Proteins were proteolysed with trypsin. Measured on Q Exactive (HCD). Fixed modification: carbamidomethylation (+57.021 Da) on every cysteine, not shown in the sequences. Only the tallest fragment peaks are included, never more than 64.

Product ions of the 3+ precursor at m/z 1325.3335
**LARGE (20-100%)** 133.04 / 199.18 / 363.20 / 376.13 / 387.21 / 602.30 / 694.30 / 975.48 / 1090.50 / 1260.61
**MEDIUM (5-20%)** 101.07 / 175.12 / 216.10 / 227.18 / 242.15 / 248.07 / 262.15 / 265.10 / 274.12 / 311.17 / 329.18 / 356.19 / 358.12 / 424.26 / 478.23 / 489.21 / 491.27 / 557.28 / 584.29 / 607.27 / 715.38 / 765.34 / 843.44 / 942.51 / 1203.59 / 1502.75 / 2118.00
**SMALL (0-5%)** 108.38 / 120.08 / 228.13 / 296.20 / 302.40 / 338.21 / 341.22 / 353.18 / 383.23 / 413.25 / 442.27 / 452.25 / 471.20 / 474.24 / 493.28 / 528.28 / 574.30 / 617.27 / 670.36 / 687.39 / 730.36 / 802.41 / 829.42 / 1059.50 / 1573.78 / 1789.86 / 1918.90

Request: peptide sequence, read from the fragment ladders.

The 3+ precursor at m/z 1325.3335 corresponds to a neutral mass of 3972.979 Da.

The y series is read from the C-terminus and starts from water plus a proton (19.018):
y1 175.12: +156.10 = R
y2 262.15: +87.03 = S
y3 363.20: +101.05 = T
y4 478.23: +115.03 = D
y5 607.27: +129.04 = E
y6 694.30: +87.03 = S
y7 765.34: +71.04 = A
y9 975.48: +210.14 = a gap that may be L/I + P (this step gives no order)
y10 1090.50: +115.02 = D
y11 1203.59: +113.09 = L/I
y12 1260.61: +57.02 = G
y 1502.75: +242.14 = a gap that may be E + L/I, or K + N (this step gives no order)
y 1573.78: +71.03 = A
y 1789.86: +216.08 = a gap that may be D + T, or E + S (this step gives no order)
y 1918.90: +129.04 = E
y 2118.00: +199.10 = a gap that may be A + Q (this step gives no order)
What is left from the last y ion to MH+: 1855.99 = a gap (residues unknown)

Beginning at a proton (1.007), read the b ions from the N-terminus:
b2 227.18: +226.17 = perhaps L/I + L/I
b3 387.21: +160.03 = C(+57.02)
b4 474.24: +87.03 = S
b5 602.30: +128.06 = Q
b6 715.38: +113.08 = L/I
b7 843.44: +128.06 = Q
b8 942.51: +99.07 = V

Across the two ladders, b 942.51 to the complement of y 2118.00: 914.48 = a gap (residues unknown)

So far the sequence reads <gap 226.17>CSQLQV<gap 914.48><gap 199.10>E<gap 216.08>A<gap 242.14>GLD<gap 210.14>ASEDTSR, with masses in place of the unread parts. L is written for L/I.

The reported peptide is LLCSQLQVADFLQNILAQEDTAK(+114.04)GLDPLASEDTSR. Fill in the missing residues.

226.17: LL, 226.168 by calculation
914.48: ADFLQNIL, 914.486 by calculation
199.10: AQ, 199.096 by calculation
216.08: DT, 216.075 by calculation
242.14: K(+114.04), 242.138 by calculation
210.14: PL, 210.137 by calculation
Calculated mass 3972.974 Da; observed 3972.979 Da.

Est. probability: 99%
Assignments:
101.07 → imm. Q
120.08 → imm. F
133.04 → imm. C(cam)
175.12 → y(1)
199.18 → a(2)
216.10 → internal SQ
227.18 → b(2)
228.13 → internal QV
242.15 → internal QL
248.07 → internal CS
262.15 → y(2)
274.12 → internal LC
311.17 → internal SQL-18
329.18 → internal SQL
341.22 → internal LQV
356.19 → internal LQN
358.12 → internal CSQ-18
363.20 → y(3)
376.13 → internal CSQ
387.21 → b(3)
413.25 → internal K(+114.04)GL
474.24 → b(4)
478.23 → y(4)
489.21 → internal LCSQ
528.28 → internal K(+114.04)GLD
574.30 → a(5)
584.29 → b(5)-18
602.30 → b(5)
607.27 → y(5)
687.39 → a(6)
694.30 → y(6)
715.38 → b(6)
765.34 → y(7)
843.44 → b(7)
942.51 → b(8)
975.48 → y(9)
1059.50 → y(19)(2+)
1090.50 → y(10)
1203.59 → y(11)
1260.61 → y(12)
1502.75 → y(13)
1573.78 → y(14)
1789.86 → y(16)
1918.90 → y(17)
2118.00 → y(19)